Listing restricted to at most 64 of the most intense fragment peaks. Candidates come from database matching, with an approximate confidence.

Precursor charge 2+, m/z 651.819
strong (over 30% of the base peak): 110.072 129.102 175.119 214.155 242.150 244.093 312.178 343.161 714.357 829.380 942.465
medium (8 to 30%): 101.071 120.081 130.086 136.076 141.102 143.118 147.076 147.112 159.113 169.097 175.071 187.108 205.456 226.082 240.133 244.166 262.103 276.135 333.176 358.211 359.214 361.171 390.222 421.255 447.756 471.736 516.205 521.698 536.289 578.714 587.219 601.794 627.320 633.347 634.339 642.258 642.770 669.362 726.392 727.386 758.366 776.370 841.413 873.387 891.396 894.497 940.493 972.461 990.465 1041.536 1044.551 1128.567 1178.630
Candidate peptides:
1. SSSVLDSSLDHR - 0.99
Mods: none
Calculated mass: 1301.6212 Da
Matched intensity: 45%
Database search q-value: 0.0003
Precursor neutral mass: 1301.623 Da
Order not fixed by the main ion series: S8-D10
Fragment matches:
* 110.07 = immonium H
* 147.08 = a2+
* 159.11 = internal-SV-CO
* 169.10 = internal-SV-H2O
* 175.07 = b2+
* 175.12 = y1+
* 187.11 = internal-SV
* 244.09 = b3-H2O+
* 262.10 = b3+
* 312.18 = y2+
* 333.18 = a4+
* 343.16 = b4-H2O+
* 361.17 = b4+
* 471.74 = y8++
* 627.32 = y5+
* 714.36 = y6+
* 829.38 = y7+
* 942.47 = y8+
* 1041.54 = y9+
* 1128.57 = y10+

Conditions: The sample under study is from Homo sapiens. Sample details: material: anti-Flag immunoprecipitate from whole-cell lysate; extract: Flag affinity pull-down, SDS-PAGE gel bands. Cleaved with trypsin. The mass spectrometer used was Q Exactive HF, with HCD as the fragmentation method.